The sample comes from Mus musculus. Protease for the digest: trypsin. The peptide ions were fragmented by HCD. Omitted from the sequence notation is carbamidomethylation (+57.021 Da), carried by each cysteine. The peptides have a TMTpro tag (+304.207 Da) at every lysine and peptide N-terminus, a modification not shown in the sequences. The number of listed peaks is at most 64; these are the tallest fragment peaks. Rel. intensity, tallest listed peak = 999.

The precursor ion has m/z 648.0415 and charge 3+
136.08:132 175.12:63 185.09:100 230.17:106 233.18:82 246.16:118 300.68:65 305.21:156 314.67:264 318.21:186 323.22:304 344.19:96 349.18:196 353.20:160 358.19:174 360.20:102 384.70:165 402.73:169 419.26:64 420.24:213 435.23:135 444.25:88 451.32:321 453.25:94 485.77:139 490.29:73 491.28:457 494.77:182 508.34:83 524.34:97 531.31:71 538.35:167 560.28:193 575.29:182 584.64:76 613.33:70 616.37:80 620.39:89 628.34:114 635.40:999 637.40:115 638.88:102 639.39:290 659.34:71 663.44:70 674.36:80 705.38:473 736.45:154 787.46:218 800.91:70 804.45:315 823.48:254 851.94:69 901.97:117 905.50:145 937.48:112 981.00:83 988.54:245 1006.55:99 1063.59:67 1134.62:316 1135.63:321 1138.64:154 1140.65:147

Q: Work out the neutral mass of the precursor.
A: In daltons, 1941.103, from (m/z − 1.00728) × 3.

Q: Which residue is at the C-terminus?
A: Lysine, K.

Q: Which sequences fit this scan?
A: NTQGVTTISTPSK (very strong, 99%)

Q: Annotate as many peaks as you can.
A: y3 (635.40); b4 (705.38); y1 (451.32); b5 (804.45); y5 (823.48); b7-18 (988.54); y3^2+ (318.21); y2 (538.35); cleaved tag (305.21); y4 (736.45); b6 (905.50); b7 (1006.55); b1 (419.26)

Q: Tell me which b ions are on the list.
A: b1, b4, b5, b6 and b7.

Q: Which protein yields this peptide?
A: Integrator complex subunit 2 (Ints2, Q80UK8), residues 959 to 971.

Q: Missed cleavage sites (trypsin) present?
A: No, none.